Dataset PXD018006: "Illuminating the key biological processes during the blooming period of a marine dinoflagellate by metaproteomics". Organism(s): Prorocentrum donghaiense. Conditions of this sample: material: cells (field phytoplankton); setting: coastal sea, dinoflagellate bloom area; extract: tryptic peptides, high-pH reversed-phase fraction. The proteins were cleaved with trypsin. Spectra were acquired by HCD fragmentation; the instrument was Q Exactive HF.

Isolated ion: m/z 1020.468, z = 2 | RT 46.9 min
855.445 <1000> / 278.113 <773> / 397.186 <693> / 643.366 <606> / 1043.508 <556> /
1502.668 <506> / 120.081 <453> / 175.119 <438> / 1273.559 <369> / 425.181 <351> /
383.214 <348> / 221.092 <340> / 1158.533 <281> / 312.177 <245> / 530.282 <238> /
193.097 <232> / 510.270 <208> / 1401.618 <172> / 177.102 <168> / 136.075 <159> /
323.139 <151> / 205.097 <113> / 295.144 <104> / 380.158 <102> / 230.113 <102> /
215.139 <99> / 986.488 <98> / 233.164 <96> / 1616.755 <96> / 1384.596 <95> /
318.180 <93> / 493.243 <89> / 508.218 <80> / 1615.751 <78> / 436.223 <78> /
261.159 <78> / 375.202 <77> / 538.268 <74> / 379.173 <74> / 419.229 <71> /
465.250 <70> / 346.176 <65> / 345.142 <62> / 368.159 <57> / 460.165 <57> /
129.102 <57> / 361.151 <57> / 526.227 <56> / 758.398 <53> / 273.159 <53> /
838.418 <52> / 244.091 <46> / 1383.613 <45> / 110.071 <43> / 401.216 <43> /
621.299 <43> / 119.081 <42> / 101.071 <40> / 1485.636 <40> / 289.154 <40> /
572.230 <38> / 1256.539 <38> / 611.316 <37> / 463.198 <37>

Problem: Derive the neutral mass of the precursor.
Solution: Computed: 2038.921 Da. Method: (m/z − 1.00728) × 2.

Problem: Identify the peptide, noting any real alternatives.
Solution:
1. GYGFITQDDGMPDLFAHR (99%)

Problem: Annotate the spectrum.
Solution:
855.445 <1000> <y7> / 278.113 <773> <b3> / 397.186 <693> <a4> / 643.366 <606> <y5> / 1043.508 <556> <y9> /
1502.668 <506> <y13> / 120.081 <453> <F immonium> / 175.119 <438> <y1> / 1273.559 <369> <y11> / 425.181 <351> <b4> /
383.214 <348> <y3> / 221.092 <340> <b2> / 1158.533 <281> <y10> / 312.177 <245> <y2> / 530.282 <238> <y4> /
193.097 <232> <a2> / 510.270 <208> <a5> / 1401.618 <172> <y12> / 177.102 <168> <int(GF-CO)> / 136.075 <159> <Y immonium> /
323.139 <151> <?> / 205.097 <113> <int(GF)> / 295.144 <104> <?> / 380.158 <102> <?> / 230.113 <102> <int(TQ)> /
215.139 <99> <int(IT)> / 986.488 <98> <y8> / 233.164 <96> <int(FI-CO)> / 1616.755 <96> <y14 isotope> / 1384.596 <95> <y12-NH3> /
318.180 <93> <int(GFI)> / 493.243 <89> <?> / 508.218 <80> <?> / 1615.751 <78> <y14> / 436.223 <78> <?> /
261.159 <78> <int(FI)> / 375.202 <77> <?> / 538.268 <74> <b5> / 379.173 <74> <?> / 419.229 <71> <int(GFIT)> /
465.250 <70> <?> / 346.176 <65> <?> / 345.142 <62> <int(TQD)> / 368.159 <57> <int(YGF)> / 460.165 <57> <int(TQDD)> /
129.102 <57> <?> / 361.151 <57> <?> / 526.227 <56> <?> / 758.398 <53> <y6> / 273.159 <53> <?> /
838.418 <52> <y7-NH3> / 244.091 <46> <int(QD)> / 1383.613 <45> <y12-H2O> / 110.071 <43> <H immonium> / 401.216 <43> <?> /
621.299 <43> <b6-H2O> / 119.081 <42> <?> / 101.071 <40> <Q immonium> / 1485.636 <40> <y13-NH3> / 289.154 <40> <?> /
572.230 <38> <?> / 1256.539 <38> <y11-NH3> / 611.316 <37> <?> / 463.198 <37> <?>